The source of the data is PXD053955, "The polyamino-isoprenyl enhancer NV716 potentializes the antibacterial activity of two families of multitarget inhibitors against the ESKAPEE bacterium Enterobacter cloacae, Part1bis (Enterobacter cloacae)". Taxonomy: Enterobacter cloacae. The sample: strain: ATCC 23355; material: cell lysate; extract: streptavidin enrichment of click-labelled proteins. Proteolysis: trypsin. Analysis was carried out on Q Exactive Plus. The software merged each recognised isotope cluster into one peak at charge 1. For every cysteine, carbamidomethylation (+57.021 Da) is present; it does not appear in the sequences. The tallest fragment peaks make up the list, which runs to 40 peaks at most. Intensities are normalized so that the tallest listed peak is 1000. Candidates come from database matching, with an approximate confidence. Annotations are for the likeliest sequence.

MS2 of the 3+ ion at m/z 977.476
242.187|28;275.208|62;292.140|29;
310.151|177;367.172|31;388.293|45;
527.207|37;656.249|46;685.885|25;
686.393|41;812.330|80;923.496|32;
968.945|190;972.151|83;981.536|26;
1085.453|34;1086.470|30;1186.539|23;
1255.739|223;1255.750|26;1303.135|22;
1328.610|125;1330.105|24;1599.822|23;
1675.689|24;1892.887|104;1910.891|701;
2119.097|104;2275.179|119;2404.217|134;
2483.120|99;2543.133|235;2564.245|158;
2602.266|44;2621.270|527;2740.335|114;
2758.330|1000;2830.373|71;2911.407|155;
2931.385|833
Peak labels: 275.21 [y2], 388.29 [y3], 1255.74 [y11], 685.89 [y12++], 1599.82 [y14], 923.50 [y16++], 2119.10 [y18], 2275.18 [y20], 2404.22 [y21], 2564.25 [y22], 2621.27 [y23], 2758.33 [y24], 310.15 [b3], 367.17 [b4], 527.21 [b5], 656.25 [b6], 812.33 [b8], 1085.45 [b10], 1675.69 [b15], 2543.13 [b23], 1328.61 [b24++], 2740.34 [y24-H2O], 292.14 [b3-H2O], 242.19 [internal-LK]
Putative IDs:
- TAHGCEGVCIFVNDDGSRPVLEELKK | near certain, 99%
Modified residues: only the fixed ones | Chemical formula: C124H200N36O42S2 | Calculated monoisotopic mass: 2929.4062 Da | Backbone bonds with an ion: 12 of 25 | Precursor neutral mass: 2929.406 Da | Residues whose order the peaks leave open: T1-A2, G7-V8, C9-I10, F11-V12, N13-D14, G16-E23